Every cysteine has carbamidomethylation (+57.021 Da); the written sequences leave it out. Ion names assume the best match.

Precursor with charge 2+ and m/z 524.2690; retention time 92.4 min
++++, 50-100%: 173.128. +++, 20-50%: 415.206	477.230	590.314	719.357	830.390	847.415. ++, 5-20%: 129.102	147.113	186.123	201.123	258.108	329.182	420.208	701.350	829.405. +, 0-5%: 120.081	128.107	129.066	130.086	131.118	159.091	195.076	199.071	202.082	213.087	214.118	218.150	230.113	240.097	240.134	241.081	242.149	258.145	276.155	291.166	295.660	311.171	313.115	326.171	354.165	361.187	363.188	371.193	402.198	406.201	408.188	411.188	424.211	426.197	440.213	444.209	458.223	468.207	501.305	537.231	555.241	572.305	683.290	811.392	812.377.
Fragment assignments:
m/z 147.113: y1 +K
m/z 276.155: y2 +E
m/z 363.188: y3 +S
m/z 420.208: y4 +G
m/z 477.230: y5 +G
m/z 590.314: y6 +L
m/z 295.660: y6^2+
m/z 719.357: y7 +E
m/z 847.415: y8 +Q
m/z 424.211: y8^2+
m/z 201.123: b2 +SL
m/z 329.182: b3 +Q
m/z 458.223: b4 +E
m/z 129.102: y1-H2O
m/z 130.086: y1-NH3
m/z 258.145: y2-H2O
m/z 402.198: y4-H2O
m/z 230.113: y5-H2O^2+
m/z 572.305: y6-H2O
m/z 701.350: y7-H2O
m/z 829.405: y8-H2O
m/z 830.390: y8-NH3
m/z 415.206: y8-H2O^2+
m/z 311.171: b3-H2O
m/z 440.213: b4-H2O
m/z 173.128: a2
m/z 202.082: internal-GGS
m/z 240.097: internal-QE-H2O
m/z 242.149: internal-LQ
m/z 258.108: internal-QE
m/z 371.193: internal-LQE
Shortlist:
1. SLQELGGSEK, very high, 99%
PTMs: none
Molecular formula: C43H74N12O18
Error: -0.9 ppm

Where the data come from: The protein sample was treated with trypsin for digestion. How were the spectra acquired? On Orbitrap Exploris 480, using HCD.